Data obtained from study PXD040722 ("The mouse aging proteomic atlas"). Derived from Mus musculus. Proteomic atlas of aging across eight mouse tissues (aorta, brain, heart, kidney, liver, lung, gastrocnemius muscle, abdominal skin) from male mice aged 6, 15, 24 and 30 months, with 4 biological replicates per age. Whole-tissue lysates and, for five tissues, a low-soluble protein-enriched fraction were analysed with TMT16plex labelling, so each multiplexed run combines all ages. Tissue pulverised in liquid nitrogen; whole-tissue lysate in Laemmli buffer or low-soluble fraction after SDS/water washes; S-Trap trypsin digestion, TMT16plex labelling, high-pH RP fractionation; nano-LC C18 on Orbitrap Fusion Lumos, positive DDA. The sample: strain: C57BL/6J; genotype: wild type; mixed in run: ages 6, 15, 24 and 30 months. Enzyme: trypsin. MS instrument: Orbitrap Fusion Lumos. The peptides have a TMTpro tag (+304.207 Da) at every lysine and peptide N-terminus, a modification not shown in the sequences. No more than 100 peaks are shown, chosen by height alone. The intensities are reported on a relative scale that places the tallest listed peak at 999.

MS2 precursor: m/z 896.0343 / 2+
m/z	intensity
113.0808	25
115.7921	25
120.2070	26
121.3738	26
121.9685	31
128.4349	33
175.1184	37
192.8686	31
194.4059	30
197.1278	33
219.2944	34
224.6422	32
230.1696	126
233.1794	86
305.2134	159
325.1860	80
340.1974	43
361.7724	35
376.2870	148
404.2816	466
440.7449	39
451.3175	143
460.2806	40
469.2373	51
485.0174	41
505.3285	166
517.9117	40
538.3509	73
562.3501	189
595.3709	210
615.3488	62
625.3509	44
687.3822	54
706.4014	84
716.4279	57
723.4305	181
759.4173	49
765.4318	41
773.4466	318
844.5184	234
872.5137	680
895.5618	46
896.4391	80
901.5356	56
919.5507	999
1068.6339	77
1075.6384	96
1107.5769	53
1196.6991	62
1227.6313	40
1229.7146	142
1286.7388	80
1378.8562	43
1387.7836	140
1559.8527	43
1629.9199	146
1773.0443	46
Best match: VTGPGGVPVQGSK
How sure: secure, 99%
Mods: only the fixed ones
Chemical formula: C67[13C]14H137N17[15N]4O23
Mass error: -0.4 ppm
Share of listed intensity explained: 77%
Bonds covered: 10 of 12
From protein: Y-box-binding protein 1 (Ybx1, P62960)
Position in protein: 123-135
Specificity: one end was not made by the enzyme
Fragment matches: y1 451.3175 | y2 538.3509 | y3 595.3709 | y4 723.4305 | y6 919.5507 | y6^2 460.2806 | y8 1075.6384 | y10 1229.7146 | y11 1286.7388 | y12 1387.7836 | b1 404.2816 | b2 505.3285 | b3 562.3501 | b5 716.4279 | b6 773.4466 | b7 872.5137 | b9 1068.6339 | b10 1196.6991 | y4-NH3 706.4014 | y6-H2O 901.5356 | a1 376.2870 | a7 844.5184 | internal VP 197.1278 | internal PVQ 325.1860 | internal PVQGS 469.2373 | cleaved tag 305.2134